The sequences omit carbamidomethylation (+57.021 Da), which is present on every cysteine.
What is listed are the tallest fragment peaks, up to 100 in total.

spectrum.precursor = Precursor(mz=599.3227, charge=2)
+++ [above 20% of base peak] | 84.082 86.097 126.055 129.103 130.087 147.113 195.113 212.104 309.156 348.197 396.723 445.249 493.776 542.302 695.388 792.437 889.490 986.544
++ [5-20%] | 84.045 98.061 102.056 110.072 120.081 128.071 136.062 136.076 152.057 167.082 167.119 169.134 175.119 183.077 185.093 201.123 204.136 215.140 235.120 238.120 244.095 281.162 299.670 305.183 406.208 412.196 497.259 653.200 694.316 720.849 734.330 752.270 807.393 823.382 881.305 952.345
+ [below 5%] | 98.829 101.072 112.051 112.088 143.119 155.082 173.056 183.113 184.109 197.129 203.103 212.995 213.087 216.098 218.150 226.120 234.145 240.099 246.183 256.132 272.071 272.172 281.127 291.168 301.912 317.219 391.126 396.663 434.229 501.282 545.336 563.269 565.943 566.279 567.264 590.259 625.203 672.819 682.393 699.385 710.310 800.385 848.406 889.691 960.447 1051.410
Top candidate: GGPPPPPPPATGR - 0.99
Mods: none
Theoretical neutral mass: 1196.6302 Da
Precursor mass error: +0.5 ppm
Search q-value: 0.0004
Protein: Actin nucleation-promoting factor WAS (WAS, P42768)
Residues: 365-377
Order taken from the database: P9-G12
Matched peaks: 112.088: R-NH3 immonium, 155.082: GP internal, 167.119: PP-CO internal, 175.119: y1, 184.109: a3, 195.113: PP internal, 212.104: b3, 281.162: a4, 299.670: y6++, 309.156: b4, 348.197: y7++, 396.723: y8++, 406.208: b5, 445.249: y9++, 493.776: y10++, 501.282: y5, 542.302: y11++, 695.388: y7, 792.437: y8, 889.490: y9, 986.544: y10

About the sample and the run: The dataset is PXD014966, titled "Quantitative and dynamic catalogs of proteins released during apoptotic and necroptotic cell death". Sample source (organism): Homo sapiens. Protein digestion was performed with trypsin. Fragmentation | HCD.